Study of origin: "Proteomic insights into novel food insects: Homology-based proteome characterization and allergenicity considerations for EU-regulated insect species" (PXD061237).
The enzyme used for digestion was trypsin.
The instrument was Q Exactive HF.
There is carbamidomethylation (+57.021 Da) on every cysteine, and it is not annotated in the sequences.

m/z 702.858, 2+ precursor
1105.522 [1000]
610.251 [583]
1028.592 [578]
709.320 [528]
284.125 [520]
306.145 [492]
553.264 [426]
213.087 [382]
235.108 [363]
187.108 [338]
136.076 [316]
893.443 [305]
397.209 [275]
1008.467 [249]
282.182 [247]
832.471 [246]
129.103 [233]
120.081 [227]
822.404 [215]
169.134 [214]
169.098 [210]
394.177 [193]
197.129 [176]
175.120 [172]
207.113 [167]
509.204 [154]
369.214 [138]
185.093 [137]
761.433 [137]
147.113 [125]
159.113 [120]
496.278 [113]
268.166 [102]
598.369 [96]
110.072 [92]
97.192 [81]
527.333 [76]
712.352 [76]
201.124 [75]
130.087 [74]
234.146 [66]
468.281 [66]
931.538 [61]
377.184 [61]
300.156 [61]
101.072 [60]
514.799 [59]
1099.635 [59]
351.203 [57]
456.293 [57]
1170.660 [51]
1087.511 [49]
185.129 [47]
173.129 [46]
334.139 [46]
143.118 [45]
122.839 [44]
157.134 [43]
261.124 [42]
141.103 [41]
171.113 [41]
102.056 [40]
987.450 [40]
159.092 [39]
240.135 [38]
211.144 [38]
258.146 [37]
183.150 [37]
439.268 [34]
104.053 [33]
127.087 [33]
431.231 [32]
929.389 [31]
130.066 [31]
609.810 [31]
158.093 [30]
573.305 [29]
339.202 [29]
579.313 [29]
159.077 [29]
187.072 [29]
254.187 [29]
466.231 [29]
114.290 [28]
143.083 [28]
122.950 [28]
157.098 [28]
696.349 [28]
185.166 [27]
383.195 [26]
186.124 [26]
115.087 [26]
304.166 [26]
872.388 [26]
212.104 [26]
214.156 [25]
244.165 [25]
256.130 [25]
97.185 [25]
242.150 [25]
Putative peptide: VSIPDALVTDCSK (0.99)
Elemental formula: C59H101N15O22S; Monoisotopic mass: 1403.6966 Da; Share of listed intensity explained: 49%; Bond coverage: 11 of 12; Order taken from the database: V1-S2
Labelled peaks: {"147.113": "y1", "234.146": "y2", "394.177": "y3", "509.204": "y4", "610.251": "y5", "709.320": "y6", "822.404": "y7", "893.443": "y8", "1008.467": "y9", "1105.522": "y10", "553.264": "y10++", "609.810": "y11++", "187.108": "b2", "129.103": "y1-H2O", "130.087": "y1-NH3", "1087.511": "y10-H2O", "169.098": "b2-H2O", "282.182": "b3-H2O", "159.113": "a2", "284.125": "internal PDA", "300.156": "internal DAL", "397.209": "internal IPDA", "496.278": "internal PDALV"}
Probable second peptide in the scan: AYAAPVAYAAPALR, charge 2, m/z 702.89; its peaks: y1 175.120, b2 235.108, b3 306.145, b4 377.184, y4 456.293, y5 527.333, b6 573.305, y6 598.369, y7 761.433, y8 832.471, y9 931.538, y10 1028.592, y11 1099.635, y12 1170.660